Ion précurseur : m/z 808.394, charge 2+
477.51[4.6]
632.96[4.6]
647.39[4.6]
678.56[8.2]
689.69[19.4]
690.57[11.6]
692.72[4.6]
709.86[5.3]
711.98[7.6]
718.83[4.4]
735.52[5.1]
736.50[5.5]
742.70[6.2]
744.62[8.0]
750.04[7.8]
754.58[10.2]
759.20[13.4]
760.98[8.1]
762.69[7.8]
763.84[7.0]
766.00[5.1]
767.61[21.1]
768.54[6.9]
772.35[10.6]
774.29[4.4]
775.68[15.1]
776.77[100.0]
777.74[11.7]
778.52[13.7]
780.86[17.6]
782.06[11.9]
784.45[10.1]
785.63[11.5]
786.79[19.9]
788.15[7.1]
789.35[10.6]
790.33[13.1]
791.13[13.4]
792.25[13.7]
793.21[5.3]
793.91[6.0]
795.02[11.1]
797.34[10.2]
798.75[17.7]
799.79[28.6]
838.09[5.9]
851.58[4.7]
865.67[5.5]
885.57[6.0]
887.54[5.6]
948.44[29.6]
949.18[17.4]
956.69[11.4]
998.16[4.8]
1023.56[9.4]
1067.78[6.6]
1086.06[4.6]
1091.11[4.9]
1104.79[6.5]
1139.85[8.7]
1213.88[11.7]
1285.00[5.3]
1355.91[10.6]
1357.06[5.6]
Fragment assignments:
  477.51 y(5)
  647.39 y(7) +AV
  956.69 y(10) +HTA
  1213.88 y(13) +GAE
  1285.00 y(14) +A
  1139.85 b(12)
  1067.78 y(11)-H2O
  678.56 y(15)++ or b(14)++
  1355.91 y(15) or b(14)
  799.79 p-H2O++
Assignment: M(ox)LAAGAEHTAAVTDGGK 90%
PTMs: oxidation on M1
Chemical formula: C66H110N20O25S
Matched intensity: 14%
From protein: RCC1-like domain-containing protein (SELMODRAFT_438355, D8QXD9)
Position in protein: 166-182
Neutral mass: 1614.773 Da
Order not fixed by the main ion series: M1-A3, G5-E7, H8-A10, A11-V12, T13-K17

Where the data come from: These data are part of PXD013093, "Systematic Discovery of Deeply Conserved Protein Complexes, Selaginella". The sample comes from Selaginella moellendorffii. The protease used was trypsin. Data acquired on Orbitrap Fusion Lumos. Fragment tolerance: 0.5 m/z.